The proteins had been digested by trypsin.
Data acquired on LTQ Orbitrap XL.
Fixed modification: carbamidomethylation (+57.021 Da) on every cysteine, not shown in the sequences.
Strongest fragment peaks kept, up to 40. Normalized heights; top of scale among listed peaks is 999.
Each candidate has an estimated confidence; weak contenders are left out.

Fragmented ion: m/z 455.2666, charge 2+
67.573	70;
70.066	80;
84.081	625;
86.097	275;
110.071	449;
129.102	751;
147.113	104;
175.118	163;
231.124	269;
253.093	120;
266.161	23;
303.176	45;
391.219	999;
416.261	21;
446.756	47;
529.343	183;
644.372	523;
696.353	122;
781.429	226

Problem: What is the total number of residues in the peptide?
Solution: 8 residues.

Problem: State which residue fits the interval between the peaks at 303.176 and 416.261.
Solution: They sit 113.085 apart, and that matches leucine or isoleucine (L/I) (residue mass 113.084).

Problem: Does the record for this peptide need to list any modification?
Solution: None to report.

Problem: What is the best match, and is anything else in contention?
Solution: KHDLIGAR - secure, 99%

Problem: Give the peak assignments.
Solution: imm K-NH3 84.08, imm L/I 86.10, imm H 110.07, y1 175.12, int HD 253.09, b2 266.16, y3 303.18, y7++ 391.22, y4 416.26, parent-NH3++ 446.76, y5 529.34, y6 644.37, y7 781.43

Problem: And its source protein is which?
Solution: 5'-nucleotidase (PP_0094, Q88RN5), residues 168 to 175.